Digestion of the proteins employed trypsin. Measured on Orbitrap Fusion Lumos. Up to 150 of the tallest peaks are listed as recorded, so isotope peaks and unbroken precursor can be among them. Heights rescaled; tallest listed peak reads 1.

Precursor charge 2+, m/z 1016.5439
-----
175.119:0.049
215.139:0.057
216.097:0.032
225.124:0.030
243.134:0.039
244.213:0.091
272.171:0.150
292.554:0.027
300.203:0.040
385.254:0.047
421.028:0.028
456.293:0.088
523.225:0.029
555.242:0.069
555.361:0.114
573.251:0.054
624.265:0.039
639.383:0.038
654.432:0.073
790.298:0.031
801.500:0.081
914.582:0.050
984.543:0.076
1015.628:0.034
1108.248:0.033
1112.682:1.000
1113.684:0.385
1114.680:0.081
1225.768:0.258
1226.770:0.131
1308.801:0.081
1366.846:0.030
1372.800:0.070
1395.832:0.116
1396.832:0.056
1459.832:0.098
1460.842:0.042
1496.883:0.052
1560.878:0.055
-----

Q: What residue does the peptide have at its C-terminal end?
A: R, arginine.

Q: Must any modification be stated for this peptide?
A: Yes, the peptide bears oxidation on M7.

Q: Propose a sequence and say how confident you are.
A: ELDNTSM[Oxidation]LPTLFVVALPR
Match confidence: firm, 99%

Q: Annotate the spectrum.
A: 175.119 (y1) | 272.171 (y2) | 385.254 (y3) | 456.293 (y4) | 555.361 (y5) | 654.432 (y6) | 801.500 (y7) | 914.582 (y8) | 1112.682 (y10) | 1225.768 (y11) | 1372.800 (y12) | 1459.832 (y13) | 1560.878 (y14) | 243.134 (b2) | 573.251 (b5) | 1308.801 (y12-CH4SO) | 1395.832 (y13-CH4SO) | 1496.883 (y14-CH4SO) | 225.124 (b2-H2O) | 555.242 (b5-H2O) | 790.298 (b7-NH3) | 215.139 (a2) | 984.543 (precursor-CH4SO++) | 216.097 (NT internal) | 1113.684 (y10 M+1) | 1114.680 (y10 M+2) | 1226.770 (y11 M+1) | 1396.832 (y13-CH4SO M+1) | 1460.842 (y13 M+1)

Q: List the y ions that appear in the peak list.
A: y1, y2, y3, y4, y5, y6, y7, y8, y10, y11, y12, y13 and y14.